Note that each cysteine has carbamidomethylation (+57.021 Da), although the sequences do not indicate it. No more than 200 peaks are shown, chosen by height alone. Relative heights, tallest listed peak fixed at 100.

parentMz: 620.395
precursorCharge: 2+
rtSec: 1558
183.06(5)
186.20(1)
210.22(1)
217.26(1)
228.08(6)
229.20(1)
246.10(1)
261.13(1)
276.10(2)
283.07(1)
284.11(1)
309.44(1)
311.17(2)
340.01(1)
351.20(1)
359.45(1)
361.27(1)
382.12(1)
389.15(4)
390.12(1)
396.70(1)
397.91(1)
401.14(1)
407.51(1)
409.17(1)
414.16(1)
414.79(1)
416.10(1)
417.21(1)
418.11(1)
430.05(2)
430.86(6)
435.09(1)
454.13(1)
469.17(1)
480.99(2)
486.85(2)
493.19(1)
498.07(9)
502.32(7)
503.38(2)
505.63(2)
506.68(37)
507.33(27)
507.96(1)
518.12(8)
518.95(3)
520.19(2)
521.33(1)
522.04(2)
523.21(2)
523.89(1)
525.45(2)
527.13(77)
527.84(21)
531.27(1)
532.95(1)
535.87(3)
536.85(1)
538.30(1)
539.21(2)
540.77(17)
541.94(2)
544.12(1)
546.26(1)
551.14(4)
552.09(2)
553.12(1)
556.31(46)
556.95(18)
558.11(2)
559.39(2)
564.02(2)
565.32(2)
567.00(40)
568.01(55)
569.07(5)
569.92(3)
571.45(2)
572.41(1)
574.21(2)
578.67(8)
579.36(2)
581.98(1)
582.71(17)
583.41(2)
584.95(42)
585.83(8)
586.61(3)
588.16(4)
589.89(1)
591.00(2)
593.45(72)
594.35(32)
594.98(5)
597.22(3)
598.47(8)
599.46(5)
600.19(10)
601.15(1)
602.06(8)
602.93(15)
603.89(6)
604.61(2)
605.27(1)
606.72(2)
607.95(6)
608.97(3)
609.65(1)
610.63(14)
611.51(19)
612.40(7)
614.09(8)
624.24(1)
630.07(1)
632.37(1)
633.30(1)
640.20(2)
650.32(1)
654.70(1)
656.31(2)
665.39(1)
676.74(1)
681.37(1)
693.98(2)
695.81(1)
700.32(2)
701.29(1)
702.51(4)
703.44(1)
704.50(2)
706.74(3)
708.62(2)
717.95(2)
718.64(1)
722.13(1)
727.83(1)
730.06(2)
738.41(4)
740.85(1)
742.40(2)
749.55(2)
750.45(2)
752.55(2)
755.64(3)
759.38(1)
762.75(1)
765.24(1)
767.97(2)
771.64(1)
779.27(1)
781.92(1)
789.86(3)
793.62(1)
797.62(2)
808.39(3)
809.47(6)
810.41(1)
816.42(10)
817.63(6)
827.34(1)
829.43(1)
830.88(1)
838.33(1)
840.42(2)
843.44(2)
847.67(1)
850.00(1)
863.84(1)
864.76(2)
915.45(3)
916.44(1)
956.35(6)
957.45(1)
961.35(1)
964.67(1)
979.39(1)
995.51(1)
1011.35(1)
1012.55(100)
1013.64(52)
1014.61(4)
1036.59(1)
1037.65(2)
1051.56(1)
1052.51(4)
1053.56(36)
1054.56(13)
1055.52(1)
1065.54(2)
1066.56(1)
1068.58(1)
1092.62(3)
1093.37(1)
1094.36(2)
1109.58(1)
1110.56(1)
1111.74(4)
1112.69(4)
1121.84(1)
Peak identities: 389.15 [y3 +LTR]; 502.32 [y4 +I]; 702.51 [y6 +SI]; 816.42 [y7 +N]; 915.45 [y8 +V]; 1012.55 [y9 +P]; 506.68 [y9++]; 1111.74 [y10 +V]; 556.31 [y10++]; 228.08 [b2 +KV]; 738.41 [b7]; 598.47 [y5-NH3]; 498.07 [y9-H2O++]; 611.51 [prec-H2O++]; 390.12 [y3 M+1]; 503.38 [y4 M+1]; 703.44 [y6 M+1]; 916.44 [y8 M+1]; 1013.64 [y9 M+1]; 1112.69 [y10 M+1]
Rank 1: KVPVNSIILTR (confidence 99%)
Modified residues: none | Matched intensity: 28% | Bonds covered: 7 of 10 | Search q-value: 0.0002 | From protein: aspartate kinase (B2M23_10335, A0AAC9QUH3) | Protein positions: 27-37 | Species: Eubacterium limosum | Residues whose order the peaks leave open: S6-I7, L9-R11

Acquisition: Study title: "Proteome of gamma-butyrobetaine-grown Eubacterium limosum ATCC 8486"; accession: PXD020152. This sample is of Eubacterium limosum origin. Sample details: strain: ATCC 8486; genome: CP019962.1; material: cells; treatment: gamma-butyrobetaine as growth substrate; dose: 50 mM; medium: defined anaerobic low salt medium. Proteolysis was carried out with trypsin. Mass spectrometer used: Orbitrap Fusion. Low-resolution MS/MS; allow 0.5 m/z on fragment masses.